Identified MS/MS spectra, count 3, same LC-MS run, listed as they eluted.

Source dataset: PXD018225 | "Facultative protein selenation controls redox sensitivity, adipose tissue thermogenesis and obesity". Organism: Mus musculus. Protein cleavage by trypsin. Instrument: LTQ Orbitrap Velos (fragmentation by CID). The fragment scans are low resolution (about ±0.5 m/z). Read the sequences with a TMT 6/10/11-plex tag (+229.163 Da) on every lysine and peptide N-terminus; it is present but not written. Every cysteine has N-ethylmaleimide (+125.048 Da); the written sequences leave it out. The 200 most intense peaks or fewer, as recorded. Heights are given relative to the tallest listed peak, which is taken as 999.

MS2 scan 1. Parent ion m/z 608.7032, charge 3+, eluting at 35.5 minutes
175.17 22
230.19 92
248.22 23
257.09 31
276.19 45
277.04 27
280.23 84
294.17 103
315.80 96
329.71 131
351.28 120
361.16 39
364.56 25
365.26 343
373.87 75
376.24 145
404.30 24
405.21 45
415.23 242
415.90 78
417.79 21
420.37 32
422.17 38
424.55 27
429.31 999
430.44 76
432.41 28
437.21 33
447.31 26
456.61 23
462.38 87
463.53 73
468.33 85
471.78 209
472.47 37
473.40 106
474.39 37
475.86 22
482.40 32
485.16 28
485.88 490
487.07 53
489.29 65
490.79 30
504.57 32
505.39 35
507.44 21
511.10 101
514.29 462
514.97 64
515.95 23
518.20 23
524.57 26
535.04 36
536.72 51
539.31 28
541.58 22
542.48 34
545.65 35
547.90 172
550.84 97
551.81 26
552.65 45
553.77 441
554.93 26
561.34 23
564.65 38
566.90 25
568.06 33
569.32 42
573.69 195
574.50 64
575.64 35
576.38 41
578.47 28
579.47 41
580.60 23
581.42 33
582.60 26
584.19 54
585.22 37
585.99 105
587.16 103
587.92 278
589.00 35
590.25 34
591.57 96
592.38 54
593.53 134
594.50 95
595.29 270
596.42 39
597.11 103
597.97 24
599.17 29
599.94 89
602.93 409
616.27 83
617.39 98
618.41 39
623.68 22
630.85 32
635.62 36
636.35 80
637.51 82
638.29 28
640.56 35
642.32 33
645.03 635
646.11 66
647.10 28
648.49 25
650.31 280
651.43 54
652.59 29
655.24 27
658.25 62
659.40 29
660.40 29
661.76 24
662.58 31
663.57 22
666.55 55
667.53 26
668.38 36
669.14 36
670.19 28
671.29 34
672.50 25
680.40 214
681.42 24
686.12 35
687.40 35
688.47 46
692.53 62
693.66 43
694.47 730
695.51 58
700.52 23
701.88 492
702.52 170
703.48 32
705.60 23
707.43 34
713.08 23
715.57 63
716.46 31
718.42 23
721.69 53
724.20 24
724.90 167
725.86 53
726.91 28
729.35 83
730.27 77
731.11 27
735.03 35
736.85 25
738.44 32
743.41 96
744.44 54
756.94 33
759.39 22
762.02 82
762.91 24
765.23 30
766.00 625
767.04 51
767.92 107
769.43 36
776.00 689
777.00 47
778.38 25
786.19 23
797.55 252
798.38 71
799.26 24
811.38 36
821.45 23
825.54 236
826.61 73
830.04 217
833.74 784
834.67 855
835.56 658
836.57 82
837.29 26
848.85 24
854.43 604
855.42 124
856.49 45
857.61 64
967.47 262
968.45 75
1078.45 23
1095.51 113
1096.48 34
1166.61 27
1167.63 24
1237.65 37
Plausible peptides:
1) KAAQLGFGGVYVR (0.99)
Modifications: only the fixed ones | Intensity explained: 38% | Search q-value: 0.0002 | From protein: Isobutyryl-CoA dehydrogenase, mitochondrial (Acad8, Q9D7B6) | Species: Mus musculus | Precursor neutral mass: 1823.088 Da
Fragment matches:
  175.17 y_1
  294.17 b_1²⁺
  329.71 b_2²⁺
  365.26 b_3²⁺
  429.31 b_4²⁺
  437.21 y_3
  485.88 b_5²⁺
  514.29 b_6²⁺
  587.92 b_7²⁺
  593.53 y_5
  602.93 precursor-H2O³⁺
  616.27 b_8²⁺
  645.03 b_9²⁺
  650.31 y_6
  651.43 y_6 M+1
  694.47 b_10²⁺
  729.35 b_3
  776.00 b_11²⁺
  797.55 y_7
  798.38 y_7 M+1
  825.54 b_12²⁺
  854.43 y_8
  855.42 y_8 M+1
  857.61 b_4
  967.47 y_9
  968.45 y_9 M+1
  1095.51 y_10
  1096.48 y_10 M+1
  1166.61 y_11
  1167.63 y_11 M+1
  1237.65 y_12

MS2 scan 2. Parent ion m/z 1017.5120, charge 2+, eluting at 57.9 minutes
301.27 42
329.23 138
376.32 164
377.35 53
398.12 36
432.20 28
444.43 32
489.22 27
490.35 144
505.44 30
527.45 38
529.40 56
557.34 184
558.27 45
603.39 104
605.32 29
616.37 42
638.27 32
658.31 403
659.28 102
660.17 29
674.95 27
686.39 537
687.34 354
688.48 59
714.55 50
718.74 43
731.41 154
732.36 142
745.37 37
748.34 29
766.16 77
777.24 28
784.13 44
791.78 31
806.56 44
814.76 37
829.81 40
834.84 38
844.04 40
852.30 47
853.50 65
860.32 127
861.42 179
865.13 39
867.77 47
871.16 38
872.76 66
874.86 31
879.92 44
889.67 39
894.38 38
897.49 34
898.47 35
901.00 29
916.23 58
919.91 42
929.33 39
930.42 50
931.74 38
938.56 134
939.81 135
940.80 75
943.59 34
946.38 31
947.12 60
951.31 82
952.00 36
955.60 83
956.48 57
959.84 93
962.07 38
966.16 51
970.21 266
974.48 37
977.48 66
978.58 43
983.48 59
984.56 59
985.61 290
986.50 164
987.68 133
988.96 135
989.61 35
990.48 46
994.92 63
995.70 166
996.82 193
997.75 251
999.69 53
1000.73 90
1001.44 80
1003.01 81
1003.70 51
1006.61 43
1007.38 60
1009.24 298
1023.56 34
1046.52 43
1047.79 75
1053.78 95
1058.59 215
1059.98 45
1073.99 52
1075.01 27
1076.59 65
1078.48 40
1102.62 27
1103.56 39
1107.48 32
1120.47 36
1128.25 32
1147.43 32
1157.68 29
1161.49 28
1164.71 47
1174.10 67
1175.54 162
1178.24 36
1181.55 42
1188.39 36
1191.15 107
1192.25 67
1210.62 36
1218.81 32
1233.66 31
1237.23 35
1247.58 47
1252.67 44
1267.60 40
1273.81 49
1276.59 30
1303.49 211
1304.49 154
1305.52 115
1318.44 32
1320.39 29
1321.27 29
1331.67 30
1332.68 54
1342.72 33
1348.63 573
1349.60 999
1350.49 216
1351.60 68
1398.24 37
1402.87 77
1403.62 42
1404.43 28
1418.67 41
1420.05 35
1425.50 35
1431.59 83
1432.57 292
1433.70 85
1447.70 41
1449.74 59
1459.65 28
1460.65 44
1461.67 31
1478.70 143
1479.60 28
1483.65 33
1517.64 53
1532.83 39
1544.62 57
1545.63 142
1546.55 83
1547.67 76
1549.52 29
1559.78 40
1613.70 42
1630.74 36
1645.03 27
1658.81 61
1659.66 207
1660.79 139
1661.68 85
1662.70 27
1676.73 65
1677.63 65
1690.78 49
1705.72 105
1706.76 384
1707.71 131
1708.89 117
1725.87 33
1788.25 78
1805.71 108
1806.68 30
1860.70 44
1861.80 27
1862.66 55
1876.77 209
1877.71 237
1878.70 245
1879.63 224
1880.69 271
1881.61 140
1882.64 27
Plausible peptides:
1) VCEPCYEQLNK (0.99)
Modifications: only the fixed ones | Intensity explained: 19% | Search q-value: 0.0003 | From protein: Hepatocyte growth factor-regulated tyrosine kinase substrate (Hgs, Q99LI8) | Species: Mus musculus | Precursor neutral mass: 2033.009 Da
Fragment matches:
  301.27 a_1
  329.23 b_1
  376.32 y_1
  377.35 y_1 M+1
  490.35 y_2
  529.40 a_2
  557.34 b_2
  558.27 b_2 M+1
  603.39 y_3
  658.31 a_3
  686.39 b_3
  731.41 y_4
  1006.61 y_6-NH3
  1023.56 y_6
  1233.66 y_7-H2O
  1303.49 b_7
  1304.49 b_7 M+1
  1331.67 y_8-NH3
  1348.63 y_8
  1431.59 b_8
  1658.81 b_10
  1705.72 y_10

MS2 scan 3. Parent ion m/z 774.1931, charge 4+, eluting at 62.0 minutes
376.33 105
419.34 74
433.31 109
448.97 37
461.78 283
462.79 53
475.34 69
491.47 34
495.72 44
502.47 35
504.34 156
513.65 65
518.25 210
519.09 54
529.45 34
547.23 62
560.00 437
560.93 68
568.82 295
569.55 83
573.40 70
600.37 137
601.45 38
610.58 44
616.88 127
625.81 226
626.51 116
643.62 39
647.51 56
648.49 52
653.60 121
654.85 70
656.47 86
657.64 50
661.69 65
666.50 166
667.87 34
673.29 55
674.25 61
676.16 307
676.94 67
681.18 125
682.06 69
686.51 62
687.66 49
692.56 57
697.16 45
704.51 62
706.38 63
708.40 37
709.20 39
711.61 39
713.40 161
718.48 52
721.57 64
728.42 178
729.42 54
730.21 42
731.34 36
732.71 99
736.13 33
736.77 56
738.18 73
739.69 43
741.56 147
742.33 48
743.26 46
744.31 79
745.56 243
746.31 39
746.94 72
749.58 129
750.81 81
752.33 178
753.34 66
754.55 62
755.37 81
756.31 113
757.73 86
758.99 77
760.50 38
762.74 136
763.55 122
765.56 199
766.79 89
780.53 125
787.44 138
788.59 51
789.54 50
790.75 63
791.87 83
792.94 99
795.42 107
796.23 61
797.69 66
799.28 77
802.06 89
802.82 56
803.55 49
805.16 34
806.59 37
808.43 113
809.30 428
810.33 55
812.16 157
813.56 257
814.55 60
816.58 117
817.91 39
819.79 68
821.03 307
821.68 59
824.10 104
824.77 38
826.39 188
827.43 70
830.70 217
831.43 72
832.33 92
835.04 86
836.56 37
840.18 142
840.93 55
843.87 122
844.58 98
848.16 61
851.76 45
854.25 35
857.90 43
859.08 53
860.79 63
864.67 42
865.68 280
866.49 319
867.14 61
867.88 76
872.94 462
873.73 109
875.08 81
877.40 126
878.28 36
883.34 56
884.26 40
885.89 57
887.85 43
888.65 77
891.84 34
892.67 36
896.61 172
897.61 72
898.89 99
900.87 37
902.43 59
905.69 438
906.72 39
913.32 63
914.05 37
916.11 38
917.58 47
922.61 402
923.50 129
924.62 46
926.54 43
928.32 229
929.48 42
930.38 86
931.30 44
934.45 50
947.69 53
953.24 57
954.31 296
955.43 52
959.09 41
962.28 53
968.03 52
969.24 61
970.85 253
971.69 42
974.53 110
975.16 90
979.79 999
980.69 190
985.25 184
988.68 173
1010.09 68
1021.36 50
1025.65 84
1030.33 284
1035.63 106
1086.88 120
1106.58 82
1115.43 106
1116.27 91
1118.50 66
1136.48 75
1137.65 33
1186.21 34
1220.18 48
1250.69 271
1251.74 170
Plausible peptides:
1) QLEQHGLTPQQIQIPQHTTLAIITR (0.99)
Modifications: only the fixed ones | Intensity explained: 19% | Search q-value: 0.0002 | From protein: Lon protease homolog 2, peroxisomal (Lonp2, Q9DBN5) | Species: Mus musculus | Precursor neutral mass: 3092.743 Da
Fragment matches:
  502.47 y_4
  600.37 b_3
  601.45 b_3 M+1
  686.51 y_6
  728.42 b_4
  729.42 b_4 M+1
  745.56 b_11²⁺
  787.44 y_7
  788.59 y_7 M+1
  802.06 b_12²⁺
  865.68 b_5
  888.65 y_8
  922.61 b_6 or b_14²⁺
  979.79 y_17²⁺
  1025.65 y_9
  1030.33 y_18²⁺
  1035.63 b_7
  1086.88 y_19²⁺
  1115.43 y_20²⁺
  1250.69 y_11
  1251.74 y_11 M+1